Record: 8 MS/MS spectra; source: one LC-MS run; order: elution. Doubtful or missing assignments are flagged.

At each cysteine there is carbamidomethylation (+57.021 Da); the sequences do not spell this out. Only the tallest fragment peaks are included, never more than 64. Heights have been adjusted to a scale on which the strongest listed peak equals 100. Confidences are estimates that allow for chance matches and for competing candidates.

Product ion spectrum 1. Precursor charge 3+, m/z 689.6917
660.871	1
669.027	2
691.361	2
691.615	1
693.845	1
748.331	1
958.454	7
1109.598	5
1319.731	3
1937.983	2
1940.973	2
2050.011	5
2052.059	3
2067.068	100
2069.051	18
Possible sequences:
  KLFDKDAYKPLPM(+15.99)GDGQK [weak]
Measured neutral mass: 2066.053 Da
Fragment assignments: [(748.331, "y7"), (958.454, "y9"), (1109.598, "b9"), (1319.731, "b11"), (2067.068, "prec")]

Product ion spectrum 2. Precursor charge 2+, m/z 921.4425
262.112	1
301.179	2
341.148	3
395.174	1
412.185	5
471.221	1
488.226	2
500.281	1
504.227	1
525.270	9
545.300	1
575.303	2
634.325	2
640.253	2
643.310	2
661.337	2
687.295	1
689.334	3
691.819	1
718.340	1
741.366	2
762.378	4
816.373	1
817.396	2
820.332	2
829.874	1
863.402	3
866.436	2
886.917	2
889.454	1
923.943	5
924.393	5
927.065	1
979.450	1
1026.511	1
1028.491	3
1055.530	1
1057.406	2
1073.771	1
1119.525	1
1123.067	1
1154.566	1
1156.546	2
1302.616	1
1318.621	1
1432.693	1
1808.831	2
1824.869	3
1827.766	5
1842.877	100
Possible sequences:
  APNEIYQYTTSSWGPK [strong]
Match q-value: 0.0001 | Measured neutral mass: 1840.870 Da | Residues the ladder does not order: A1-E4, S11-K16
Fragment assignments: [(412.185, "b4"), (525.270, "b5"), (643.310, "y6-H2O"), (661.337, "y6"), (762.378, "y7"), (816.373, "b7"), (979.450, "b8"), (1026.511, "y9"), (1154.566, "y10")]

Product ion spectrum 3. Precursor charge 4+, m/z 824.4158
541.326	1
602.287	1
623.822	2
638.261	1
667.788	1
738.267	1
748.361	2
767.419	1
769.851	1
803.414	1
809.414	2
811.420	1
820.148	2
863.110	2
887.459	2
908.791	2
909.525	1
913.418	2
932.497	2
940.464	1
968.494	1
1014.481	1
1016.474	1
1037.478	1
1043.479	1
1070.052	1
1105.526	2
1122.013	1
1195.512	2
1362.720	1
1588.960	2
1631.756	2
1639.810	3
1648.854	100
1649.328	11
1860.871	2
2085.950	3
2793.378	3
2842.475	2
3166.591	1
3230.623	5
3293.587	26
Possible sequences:
  GAEMIAHTIKPNVAIVTDVCHDTTTPM(+15.99)IDK [weak]
Measured neutral mass: 3293.634 Da
Fragment assignments: [(602.287, "y5-NH3"), (623.822, "b12-NH3(2+)"), (667.788, "y11(2+)"), (748.361, "y20(3+)"), (820.148, "prec-NH3(4+)"), (1016.474, "y18(2+)"), (1037.478, "y9"), (1362.720, "b13"), (2793.378, "y25"), (2842.475, "y26-CH4SO"), (3166.591, "y28")]

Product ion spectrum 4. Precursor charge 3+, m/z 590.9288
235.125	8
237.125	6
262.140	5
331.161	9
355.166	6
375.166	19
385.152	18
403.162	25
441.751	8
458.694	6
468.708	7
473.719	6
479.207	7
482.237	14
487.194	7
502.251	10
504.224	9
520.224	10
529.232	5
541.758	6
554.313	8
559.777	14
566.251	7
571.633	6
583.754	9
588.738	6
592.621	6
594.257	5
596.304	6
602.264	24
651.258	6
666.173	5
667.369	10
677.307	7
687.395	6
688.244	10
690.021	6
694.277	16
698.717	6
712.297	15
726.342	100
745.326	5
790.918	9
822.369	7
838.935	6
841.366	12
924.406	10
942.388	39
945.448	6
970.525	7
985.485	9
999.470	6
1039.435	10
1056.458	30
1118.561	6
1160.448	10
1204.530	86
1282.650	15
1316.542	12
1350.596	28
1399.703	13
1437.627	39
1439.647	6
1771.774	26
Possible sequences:
  EGFSFFNTDPEHTDK [very strong]
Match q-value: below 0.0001 | Measured neutral mass: 1769.765 Da | Residues the ladder does not order: E1-F3, N7-T8, P10-T13, D14-K15
Fragment assignments: [(262.140, "y2"), (403.162, "b4-H2O"), (482.237, "y4-H2O"), (520.224, "y9-NH3(2+)"), (602.264, "y10(2+)"), (726.342, "y6"), (841.366, "y7"), (924.406, "y8-H2O"), (1039.435, "y9-NH3"), (1056.458, "y9"), (1350.596, "y11"), (1437.627, "y12")]

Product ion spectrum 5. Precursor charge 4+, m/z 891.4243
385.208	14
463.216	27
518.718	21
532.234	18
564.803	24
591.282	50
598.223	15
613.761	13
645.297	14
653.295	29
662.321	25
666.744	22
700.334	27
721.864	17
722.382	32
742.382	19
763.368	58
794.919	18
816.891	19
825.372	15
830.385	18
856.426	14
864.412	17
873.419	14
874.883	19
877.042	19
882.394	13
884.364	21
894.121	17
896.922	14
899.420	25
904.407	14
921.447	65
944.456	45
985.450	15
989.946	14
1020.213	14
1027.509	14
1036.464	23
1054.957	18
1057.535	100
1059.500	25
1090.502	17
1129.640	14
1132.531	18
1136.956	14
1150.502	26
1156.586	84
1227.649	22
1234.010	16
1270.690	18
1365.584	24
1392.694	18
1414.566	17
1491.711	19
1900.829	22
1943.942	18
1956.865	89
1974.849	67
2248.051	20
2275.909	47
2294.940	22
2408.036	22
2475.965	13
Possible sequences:
  AIGQSNEMLIVIDGM(+15.99)PINNGNNTNDGTTAQSSGGR [strong]
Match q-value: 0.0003 | Measured neutral mass: 3561.668 Da | Residues the ladder does not order: A1-E7, M8-L9, I12-M15, P16-N21, N22-T23, Q30-R35
Fragment assignments: [(385.208, "int(VIDG)"), (591.282, "y6"), (645.297, "y7-NH3"), (662.321, "y7"), (700.334, "b7"), (763.368, "y8"), (864.412, "y9"), (904.407, "y10-NH3"), (921.447, "y10"), (944.456, "b9"), (1036.464, "y11"), (1057.535, "b10"), (1150.502, "y12"), (1156.586, "b11"), (1365.584, "y14"), (1956.865, "y20-H2O"), (1974.849, "y20")]

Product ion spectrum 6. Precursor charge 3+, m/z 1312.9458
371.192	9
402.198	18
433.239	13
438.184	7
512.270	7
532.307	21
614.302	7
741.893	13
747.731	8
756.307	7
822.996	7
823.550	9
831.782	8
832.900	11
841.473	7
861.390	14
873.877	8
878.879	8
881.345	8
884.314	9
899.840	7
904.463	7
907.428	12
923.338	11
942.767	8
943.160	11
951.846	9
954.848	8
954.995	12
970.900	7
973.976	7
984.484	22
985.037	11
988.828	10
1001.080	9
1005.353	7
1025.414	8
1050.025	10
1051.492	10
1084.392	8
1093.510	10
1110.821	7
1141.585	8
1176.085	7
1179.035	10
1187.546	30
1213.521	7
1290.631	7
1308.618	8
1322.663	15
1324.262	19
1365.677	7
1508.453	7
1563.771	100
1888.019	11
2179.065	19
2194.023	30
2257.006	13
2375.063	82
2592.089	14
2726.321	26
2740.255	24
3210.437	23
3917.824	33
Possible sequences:
  FLAWDSWSAM(+15.99)PYDATTIQTATPATLEAGNDYVAQSK [weak]
Measured neutral mass: 3935.816 Da
Fragment assignments: [(371.192, "int(TATP)"), (402.198, "int(QTAT)"), (433.239, "y4"), (512.270, "int(PATLE)"), (532.307, "y5"), (832.900, "y16(2+)"), (907.428, "y8-NH3"), (973.976, "y19-H2O(2+)"), (1176.085, "y23(2+)"), (1563.771, "y15"), (2179.065, "y21"), (2726.321, "y26")]

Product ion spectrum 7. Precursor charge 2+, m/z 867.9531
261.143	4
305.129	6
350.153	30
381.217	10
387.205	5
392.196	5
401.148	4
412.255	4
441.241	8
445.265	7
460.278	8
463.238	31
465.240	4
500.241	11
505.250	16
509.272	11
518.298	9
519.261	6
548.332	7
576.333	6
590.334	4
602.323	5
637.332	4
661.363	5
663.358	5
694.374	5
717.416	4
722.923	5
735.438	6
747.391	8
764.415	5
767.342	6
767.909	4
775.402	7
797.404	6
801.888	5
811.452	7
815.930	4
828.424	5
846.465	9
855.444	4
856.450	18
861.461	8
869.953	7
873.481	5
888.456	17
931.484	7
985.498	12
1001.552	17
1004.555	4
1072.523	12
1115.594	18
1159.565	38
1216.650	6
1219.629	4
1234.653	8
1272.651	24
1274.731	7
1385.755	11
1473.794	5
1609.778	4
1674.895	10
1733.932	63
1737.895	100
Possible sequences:
  AMFILSSESFLQAYK [strong]
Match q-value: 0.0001 | Measured neutral mass: 1733.892 Da | Residues the ladder does not order: A1-F3, S9-L11, A13-K15
Fragment assignments: [(350.153, "b3"), (381.217, "y3"), (463.238, "b4"), (509.272, "y4"), (663.358, "b6"), (856.450, "y7"), (985.498, "y8"), (1072.523, "y9"), (1159.565, "y10"), (1272.651, "y11")]
Likely interfering peptide: LFGSITNIDIAEALEK, 2+, precursor 867.47. Ions: y4 460.278, b5 518.298, y9 1001.552, y10 1115.594, y11 1216.650

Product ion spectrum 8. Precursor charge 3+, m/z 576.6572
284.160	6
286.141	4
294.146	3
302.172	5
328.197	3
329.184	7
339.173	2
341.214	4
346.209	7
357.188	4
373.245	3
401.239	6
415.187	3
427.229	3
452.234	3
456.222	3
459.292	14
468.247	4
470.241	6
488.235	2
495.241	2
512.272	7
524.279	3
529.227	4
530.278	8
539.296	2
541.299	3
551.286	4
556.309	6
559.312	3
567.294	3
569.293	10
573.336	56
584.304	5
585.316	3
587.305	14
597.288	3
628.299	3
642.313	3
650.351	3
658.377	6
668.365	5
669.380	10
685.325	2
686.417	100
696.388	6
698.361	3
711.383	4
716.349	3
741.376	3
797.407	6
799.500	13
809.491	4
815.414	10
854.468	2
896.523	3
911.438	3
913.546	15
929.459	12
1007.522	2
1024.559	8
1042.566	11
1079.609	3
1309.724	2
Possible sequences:
  TSLVEGVENILNLQAK [very strong]
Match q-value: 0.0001 | Measured neutral mass: 1726.950 Da | Residues the ladder does not order: T1-L3, V7-E8, Q14-K16
Fragment assignments: [(284.160, "b3-H2O"), (286.141, "int(VEG)"), (302.172, "b3"), (328.197, "y3-H2O"), (329.184, "y3-NH3"), (346.209, "y3"), (373.245, "a4"), (401.239, "b4"), (427.229, "int(NLQA)"), (459.292, "y4"), (512.272, "b5-H2O"), (530.278, "b5"), (556.309, "y5-NH3"), (559.312, "a6"), (569.293, "b6-H2O"), (573.336, "y5"), (587.305, "b6"), (668.365, "b7-H2O"), (686.417, "y6"), (797.407, "b8-H2O"), (799.500, "y7"), (815.414, "b8"), (896.523, "y8-NH3"), (911.438, "b9-H2O"), (913.546, "y8"), (929.459, "b9"), (1309.724, "y12-H2O")]

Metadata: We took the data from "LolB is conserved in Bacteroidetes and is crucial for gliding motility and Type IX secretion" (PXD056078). Sample source (organism): Flavobacterium johnsoniae. Enzyme: trypsin. The data come from timsTOF Pro.